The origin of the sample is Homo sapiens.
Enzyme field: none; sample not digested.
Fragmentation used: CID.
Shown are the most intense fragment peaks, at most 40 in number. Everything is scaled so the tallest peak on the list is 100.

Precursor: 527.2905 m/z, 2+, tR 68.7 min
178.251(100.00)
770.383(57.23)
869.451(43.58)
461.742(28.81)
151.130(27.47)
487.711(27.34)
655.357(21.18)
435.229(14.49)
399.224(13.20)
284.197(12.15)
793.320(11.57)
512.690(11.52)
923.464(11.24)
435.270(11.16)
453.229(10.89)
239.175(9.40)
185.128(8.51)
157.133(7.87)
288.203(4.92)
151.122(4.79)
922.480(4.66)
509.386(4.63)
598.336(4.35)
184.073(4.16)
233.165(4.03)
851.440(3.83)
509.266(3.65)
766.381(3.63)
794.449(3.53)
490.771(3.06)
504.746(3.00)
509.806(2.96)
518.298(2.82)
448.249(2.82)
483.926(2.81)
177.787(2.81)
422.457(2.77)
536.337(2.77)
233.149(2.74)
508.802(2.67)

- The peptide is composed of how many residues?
  The peptide is 9 residues long.

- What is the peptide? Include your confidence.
  ALVDGYFRL (prob. 99%)

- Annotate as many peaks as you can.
  y6 (770.383); y7 (869.451); b8^2+ (461.742); y5 (655.357); y7^2+ (435.229); b4 (399.224); b3 (284.197); y3 (435.270); b8-17^2+ (453.229); b2 (185.128); a2 (157.133); y2 (288.203); b8 (922.480); y4 (598.336); y7-18 (851.440); b7 (766.381)

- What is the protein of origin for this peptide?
  Tyrosine-protein kinase JAK3 (JAK3, P52333), residues 343 to 351.

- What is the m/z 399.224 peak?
  It is b4 at m/z 399.224: the first 4 residues (ALVD), charge 1+.

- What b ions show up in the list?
  b2, b3, b4, b7 and b8.